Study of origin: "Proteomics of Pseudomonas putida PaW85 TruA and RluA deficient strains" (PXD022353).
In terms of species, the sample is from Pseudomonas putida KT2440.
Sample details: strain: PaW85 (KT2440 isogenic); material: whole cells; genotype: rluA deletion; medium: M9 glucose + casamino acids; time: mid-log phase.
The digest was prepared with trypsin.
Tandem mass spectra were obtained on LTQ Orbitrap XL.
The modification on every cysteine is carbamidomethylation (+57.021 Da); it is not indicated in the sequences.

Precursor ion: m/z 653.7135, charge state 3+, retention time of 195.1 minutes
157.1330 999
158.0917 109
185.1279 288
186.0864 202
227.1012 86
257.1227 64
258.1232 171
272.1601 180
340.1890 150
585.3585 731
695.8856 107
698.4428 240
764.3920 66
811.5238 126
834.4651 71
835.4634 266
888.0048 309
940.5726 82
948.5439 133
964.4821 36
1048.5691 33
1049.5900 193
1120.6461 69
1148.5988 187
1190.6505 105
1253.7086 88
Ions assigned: 585.3585 y(5) | 698.4428 y(6) | 811.5238 y(7) | 940.5726 y(8) | 1253.7086 y(12) | 695.8856 y(13)++ | 888.0048 y(17)++ | 185.1279 b(2) | 272.1601 b(3) | 1148.5988 b(12) | 157.1330 a(2) | 158.0917 int(NA-CO) | 186.0864 int(NA) | 227.1012 int(PE) | 257.1227 int(NAA)
Match: AISIALHGNAAEILPELVK
Probability correct: 99%
Modified residues: none
Chemical formula: C89H151N23O26
Monoisotopic mass: 1958.1201 Da
Explained intensity: 75%
Cleavages seen: 8 of 18
Protein: Urocanate hydratase (hutU, Q88CZ6)
Protein's organism: Pseudomonas putida
Neutral mass: 1958.119 Da
Order taken from the database: A1-I2, I4-L6, G8-A11, P15-K19